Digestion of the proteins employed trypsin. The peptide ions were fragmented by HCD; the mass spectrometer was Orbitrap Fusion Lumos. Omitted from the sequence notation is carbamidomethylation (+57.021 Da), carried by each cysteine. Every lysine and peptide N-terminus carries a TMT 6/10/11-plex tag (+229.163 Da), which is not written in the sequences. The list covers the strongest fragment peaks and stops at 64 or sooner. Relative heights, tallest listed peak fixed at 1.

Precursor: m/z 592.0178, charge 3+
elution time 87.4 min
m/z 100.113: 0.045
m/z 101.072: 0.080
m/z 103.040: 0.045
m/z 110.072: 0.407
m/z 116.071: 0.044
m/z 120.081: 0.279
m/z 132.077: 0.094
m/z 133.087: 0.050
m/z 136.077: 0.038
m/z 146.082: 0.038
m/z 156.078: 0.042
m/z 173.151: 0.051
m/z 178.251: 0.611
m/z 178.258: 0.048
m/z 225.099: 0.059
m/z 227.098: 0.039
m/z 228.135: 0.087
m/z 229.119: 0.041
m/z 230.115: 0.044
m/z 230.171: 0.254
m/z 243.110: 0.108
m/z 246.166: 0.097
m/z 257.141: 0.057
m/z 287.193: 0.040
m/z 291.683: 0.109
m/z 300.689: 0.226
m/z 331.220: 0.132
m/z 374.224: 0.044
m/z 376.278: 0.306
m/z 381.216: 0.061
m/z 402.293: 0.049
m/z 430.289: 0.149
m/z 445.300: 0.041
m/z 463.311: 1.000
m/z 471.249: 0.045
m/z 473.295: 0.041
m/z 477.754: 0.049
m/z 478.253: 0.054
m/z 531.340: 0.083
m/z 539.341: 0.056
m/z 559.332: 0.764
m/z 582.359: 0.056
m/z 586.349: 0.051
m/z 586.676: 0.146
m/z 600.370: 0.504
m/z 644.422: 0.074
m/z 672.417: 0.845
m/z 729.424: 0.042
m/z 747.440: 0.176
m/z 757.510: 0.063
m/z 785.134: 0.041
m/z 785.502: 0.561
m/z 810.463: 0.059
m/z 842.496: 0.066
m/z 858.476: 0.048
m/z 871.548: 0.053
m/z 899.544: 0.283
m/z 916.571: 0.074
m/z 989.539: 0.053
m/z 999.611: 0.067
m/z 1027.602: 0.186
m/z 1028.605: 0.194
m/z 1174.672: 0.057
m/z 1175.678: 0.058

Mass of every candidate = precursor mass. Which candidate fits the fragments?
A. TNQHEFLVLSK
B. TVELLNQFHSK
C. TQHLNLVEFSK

(B)
b and y ions matched in the spectrum: 3 for A, 15 for B and 3 for C.

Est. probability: 0.99
Fragment assignments: 101.072 (imm Q); 110.072 (imm H); 120.081 (imm F); 225.099 (HS internal); 228.135 (LN internal); 229.119 (VE internal); 230.171 (intact tag); 243.110 (NQ internal); 291.683 (y3-H2O++); 300.689 (y3++); 331.220 (b1+); 374.224 (y4++); 376.278 (y1+); 402.293 (a2+); 430.289 (b2+); 445.300 (y2-H2O+); 463.311 (y2+); 531.340 (a3+); 559.332 (b3+); 582.359 (y3-H2O+); 600.370 (y3+); 644.422 (a4+); 672.417 (b4+); 729.424 (y4-H2O+); 747.440 (y4+); 757.510 (a5+); 785.502 (b5+); 858.476 (y5-NH3+); 871.548 (a6+); 899.544 (b6+); 989.539 (y6+); 999.611 (a7+); 1027.602 (b7+); 1028.605 (b7+ iso1); 1174.672 (b8+); 1175.678 (b8+ iso1)